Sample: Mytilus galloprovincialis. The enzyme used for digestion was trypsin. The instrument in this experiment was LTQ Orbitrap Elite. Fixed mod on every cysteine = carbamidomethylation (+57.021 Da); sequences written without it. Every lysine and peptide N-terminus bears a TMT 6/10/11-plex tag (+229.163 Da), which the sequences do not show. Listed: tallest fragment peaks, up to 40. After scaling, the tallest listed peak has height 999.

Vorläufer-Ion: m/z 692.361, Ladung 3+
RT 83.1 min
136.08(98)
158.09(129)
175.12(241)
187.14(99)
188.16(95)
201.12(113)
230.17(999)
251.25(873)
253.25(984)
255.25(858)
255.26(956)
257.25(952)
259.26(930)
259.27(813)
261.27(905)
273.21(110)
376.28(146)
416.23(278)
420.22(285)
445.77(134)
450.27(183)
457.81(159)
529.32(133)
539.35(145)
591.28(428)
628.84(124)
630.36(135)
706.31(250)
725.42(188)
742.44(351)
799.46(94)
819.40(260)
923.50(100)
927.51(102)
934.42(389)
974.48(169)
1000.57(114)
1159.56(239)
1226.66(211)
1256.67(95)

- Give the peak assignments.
  tag ion 230.17, y5 591.28, y8 934.42, b5 742.44, y7 819.40, y6 706.31, y1 175.12, b5-NH3 725.42, b3-NH3 539.35, y1-NH3 158.09, b10++ 628.84, b7 927.51, b10 1256.67, b6 799.46

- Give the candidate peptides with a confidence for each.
  * RIGAN(deam)GQTIDIDTNSNR - 95%

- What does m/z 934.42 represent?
  The ion y8 accounts for m/z 934.42: the last 8 residues (DIDTNSNR), charge 1+.

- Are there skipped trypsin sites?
  1 (after R1).

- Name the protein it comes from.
  Hemicentin (MGAL_10B047027, A0A8B6FU41), residues 976 to 992.

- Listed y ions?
  y1, y5, y6, y7 and y8.